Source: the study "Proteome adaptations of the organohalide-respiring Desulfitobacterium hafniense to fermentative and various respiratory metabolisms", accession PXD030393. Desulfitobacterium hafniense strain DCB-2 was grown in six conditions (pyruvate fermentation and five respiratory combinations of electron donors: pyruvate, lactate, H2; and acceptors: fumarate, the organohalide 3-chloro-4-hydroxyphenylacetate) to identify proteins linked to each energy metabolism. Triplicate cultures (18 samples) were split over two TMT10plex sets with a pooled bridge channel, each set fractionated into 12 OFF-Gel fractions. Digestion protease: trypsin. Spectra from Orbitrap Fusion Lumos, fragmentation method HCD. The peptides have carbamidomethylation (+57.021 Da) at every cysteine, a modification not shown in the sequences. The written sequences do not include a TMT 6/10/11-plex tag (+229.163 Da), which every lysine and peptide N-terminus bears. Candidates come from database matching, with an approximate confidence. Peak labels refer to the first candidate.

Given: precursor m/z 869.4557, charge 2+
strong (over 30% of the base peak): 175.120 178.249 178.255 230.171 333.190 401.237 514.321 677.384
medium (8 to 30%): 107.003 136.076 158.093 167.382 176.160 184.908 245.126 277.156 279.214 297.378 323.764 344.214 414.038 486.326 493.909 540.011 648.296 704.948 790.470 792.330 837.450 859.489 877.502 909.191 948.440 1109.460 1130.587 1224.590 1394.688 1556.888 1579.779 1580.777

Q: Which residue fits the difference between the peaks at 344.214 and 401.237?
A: Gap: 57.023 | Match: glycine (G) | Residue mass: 57.021

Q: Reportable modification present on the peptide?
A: Modifications to report: none.

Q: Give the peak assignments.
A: 136.076 [imm Y], 158.093 [y1-NH3], 175.120 [y1], 230.171 [intact tag], 245.126 [y2-NH3], 277.156 [internal-LY], 333.190 [y3], 344.214 [b1], 401.237 [b2], 486.326 [a3], 514.321 [b3], 648.296 [y6], 677.384 [b4], 790.470 [b5], 859.489 [b6-H2O], 877.502 [b6], 948.440 [y9], 1224.590 [y11], 1394.688 [y13]

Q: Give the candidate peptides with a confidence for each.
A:
1) NGLYISVNAEDASR (confidence 99%)

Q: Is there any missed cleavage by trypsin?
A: None were missed.